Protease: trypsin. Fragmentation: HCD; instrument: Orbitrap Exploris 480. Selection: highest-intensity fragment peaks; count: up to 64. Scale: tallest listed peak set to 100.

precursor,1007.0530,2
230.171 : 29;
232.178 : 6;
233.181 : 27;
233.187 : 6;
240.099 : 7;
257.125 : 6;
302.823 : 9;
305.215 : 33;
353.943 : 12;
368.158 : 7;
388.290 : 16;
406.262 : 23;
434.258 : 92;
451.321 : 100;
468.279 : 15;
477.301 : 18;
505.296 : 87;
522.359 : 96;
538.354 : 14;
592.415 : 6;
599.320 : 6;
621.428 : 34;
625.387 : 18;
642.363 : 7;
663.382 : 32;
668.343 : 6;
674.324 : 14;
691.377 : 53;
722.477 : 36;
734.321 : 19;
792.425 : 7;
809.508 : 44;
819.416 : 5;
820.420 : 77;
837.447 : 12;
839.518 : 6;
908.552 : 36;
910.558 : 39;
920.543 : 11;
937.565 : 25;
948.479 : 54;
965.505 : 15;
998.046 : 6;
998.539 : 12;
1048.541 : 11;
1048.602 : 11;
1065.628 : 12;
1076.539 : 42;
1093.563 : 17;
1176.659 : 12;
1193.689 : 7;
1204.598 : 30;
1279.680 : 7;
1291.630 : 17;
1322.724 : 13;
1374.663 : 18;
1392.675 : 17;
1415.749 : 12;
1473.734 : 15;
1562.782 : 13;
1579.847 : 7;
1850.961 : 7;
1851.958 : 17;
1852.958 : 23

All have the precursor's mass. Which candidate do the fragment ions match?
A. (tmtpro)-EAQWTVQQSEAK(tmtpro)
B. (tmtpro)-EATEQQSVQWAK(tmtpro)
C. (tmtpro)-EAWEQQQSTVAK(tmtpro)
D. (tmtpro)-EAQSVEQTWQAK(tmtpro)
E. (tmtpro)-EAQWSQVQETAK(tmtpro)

Choice C, (tmtpro)-EAWEQQQSTVAK(tmtpro).

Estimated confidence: 99%
Identified fragments: internal QQ 257.125, tag ion 305.215, a1 406.262, b1 434.258, y1 451.321, a2 477.301, b2 505.296, y2 522.359, y3 621.428, a3 663.382, b3 691.377, y4 722.477, a4 792.425, y5 809.508, b4 820.420, y6-NH3 920.543, y6 937.565, b5 948.479, prec-H2O²⁺ 998.046, prec-NH3²⁺ 998.539, a6 1048.541, y7-NH3 1048.602, y7 1065.628, b6 1076.539, y8-NH3 1176.659, y8 1193.689, b7 1204.598, b8 1291.630, y9 1322.724, b9-H2O 1374.663, b9 1392.675, b10-H2O 1473.734, b11 1562.782, y11 1579.847